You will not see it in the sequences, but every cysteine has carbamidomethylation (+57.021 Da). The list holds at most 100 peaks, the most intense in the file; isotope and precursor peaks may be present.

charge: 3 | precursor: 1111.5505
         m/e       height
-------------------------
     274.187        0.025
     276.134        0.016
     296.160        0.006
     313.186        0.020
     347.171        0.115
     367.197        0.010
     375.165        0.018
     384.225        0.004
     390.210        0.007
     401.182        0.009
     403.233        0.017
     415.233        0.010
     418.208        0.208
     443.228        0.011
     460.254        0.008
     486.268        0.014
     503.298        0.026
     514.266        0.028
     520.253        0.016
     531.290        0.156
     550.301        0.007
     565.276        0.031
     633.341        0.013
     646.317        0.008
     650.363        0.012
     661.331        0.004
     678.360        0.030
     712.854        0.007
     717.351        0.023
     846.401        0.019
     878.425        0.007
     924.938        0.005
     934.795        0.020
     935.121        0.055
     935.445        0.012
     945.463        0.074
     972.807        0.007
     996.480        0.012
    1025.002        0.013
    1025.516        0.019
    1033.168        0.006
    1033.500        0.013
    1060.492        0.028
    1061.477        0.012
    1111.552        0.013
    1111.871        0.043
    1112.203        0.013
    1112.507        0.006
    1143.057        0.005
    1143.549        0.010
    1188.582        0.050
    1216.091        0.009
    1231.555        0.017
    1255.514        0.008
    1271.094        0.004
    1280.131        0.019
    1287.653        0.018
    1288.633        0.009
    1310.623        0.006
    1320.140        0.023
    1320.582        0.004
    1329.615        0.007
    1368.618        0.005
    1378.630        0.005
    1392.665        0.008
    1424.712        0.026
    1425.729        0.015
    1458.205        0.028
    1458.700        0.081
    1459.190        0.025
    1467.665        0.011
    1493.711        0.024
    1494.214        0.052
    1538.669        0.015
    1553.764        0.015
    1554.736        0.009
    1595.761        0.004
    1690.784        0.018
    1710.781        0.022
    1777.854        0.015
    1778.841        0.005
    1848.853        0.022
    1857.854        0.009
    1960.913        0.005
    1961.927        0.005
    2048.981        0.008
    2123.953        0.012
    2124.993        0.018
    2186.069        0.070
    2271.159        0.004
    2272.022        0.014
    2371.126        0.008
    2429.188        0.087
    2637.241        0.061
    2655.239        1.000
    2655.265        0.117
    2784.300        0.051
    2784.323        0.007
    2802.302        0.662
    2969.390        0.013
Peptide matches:
#1 AFQAIFPEGSVHSLASHEHVKDVEADQEVR 99%
Elemental formula: C146H222N42O48
Precursor mass error: +2.3 ppm
Share of listed intensity explained: 59%
Bonds covered: 23 of 29
Protein match: Protein-serine/threonine kinase (SMACR_01802, A0A8S9A082)
Position in protein: 40-69
Protein's organism: Sordaria macrospora
Assigned peaks: y2 at 274.19 | y3 at 403.23 | y5 at 646.32 | y6 at 717.35 | y7 at 846.40 | y8 at 945.46 | y9 at 1060.49 | y10 at 1188.58 | y11 at 1287.65 | y12 at 1424.71 | y12^2+ at 712.85 | y13 at 1553.76 | y14 at 1690.78 | y15 at 1777.85 | y16 at 1848.85 | y16^2+ at 924.94 | y18 at 2048.98 | y18^2+ at 1025.00 | y19 at 2186.07 | y20^2+ at 1143.06 | y22 at 2429.19 | y24 at 2655.27 | y26^2+ at 1458.21 | y27^2+ at 1493.71 | b3 at 347.17 | b4 at 418.21 | b5 at 531.29 | b6 at 678.36 | b26 at 2802.30 | y23-NH3^2+ at 1271.09 | y24-H2O at 2637.24 | y27-NH3 at 2969.39 | b4-NH3 at 401.18 | b5-NH3 at 514.27 | b6-NH3 at 661.33 | b22-NH3 at 2371.13 | b26-H2O at 2784.30 | b26-H2O^2+ at 1392.67 | a4 at 390.21 | a5 at 503.30 | a6 at 650.36 | parent^3+ at 1111.55 | int FQ at 276.13 | int QAI at 313.19 | int FQAI at 460.25 | y26^2+ 13C at 1458.70 | y26^2+ 13C2 at 1459.19 | y27^2+ 13C at 1494.21

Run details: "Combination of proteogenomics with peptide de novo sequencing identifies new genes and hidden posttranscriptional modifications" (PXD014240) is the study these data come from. Sample species: Sordaria macrospora. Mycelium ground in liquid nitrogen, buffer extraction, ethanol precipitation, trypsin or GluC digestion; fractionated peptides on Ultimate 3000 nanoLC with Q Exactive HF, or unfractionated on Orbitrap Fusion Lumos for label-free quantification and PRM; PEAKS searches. Sample details: strain: R19027 (wild type); genotype: wild type; genome: PRJNA391581; material: mycelium; time: 7 days; medium: BMM liquid medium; method: trypsin digestion, pH 8. Protease for the digest: trypsin.